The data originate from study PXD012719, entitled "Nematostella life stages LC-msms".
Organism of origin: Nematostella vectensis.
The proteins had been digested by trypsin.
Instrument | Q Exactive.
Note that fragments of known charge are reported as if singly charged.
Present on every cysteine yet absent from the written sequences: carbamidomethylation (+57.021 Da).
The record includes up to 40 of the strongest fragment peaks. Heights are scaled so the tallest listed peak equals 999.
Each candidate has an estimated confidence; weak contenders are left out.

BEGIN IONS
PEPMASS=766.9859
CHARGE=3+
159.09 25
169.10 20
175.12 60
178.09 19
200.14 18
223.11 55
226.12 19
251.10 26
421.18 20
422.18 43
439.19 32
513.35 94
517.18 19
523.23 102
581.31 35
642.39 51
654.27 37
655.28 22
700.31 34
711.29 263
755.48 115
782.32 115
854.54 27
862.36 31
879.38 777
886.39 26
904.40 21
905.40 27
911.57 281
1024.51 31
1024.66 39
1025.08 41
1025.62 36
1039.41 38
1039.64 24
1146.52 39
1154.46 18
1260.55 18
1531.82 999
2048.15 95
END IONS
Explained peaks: 175.12 y1; 422.18 y3; 523.23 y4; 654.27 y5; 711.29 y6; 782.32 y7; 879.38 y8; 1039.41 y9; 904.40 b10; 1260.55 b14; 862.36 y8-NH3; 439.19 b6-H2O; 700.31 b9-H2O; 886.39 b10-H2O; 169.10 int(PA); 226.12 int(PAG); 159.09 imm. W
Shortlist:
  GGSGPTGGFWGGQNCPAGMTSCR	very likely
Mods: only the fixed ones
Chemical formula: C93H139N31O32S3
Calculated monoisotopic mass: 2297.9365 Da
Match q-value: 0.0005
Protein match: N.vectensis toxin 7 (P0DQR3)
Residues: 48-70
Order not shown by the fragments: G1-W10, G11-N14, S21-C22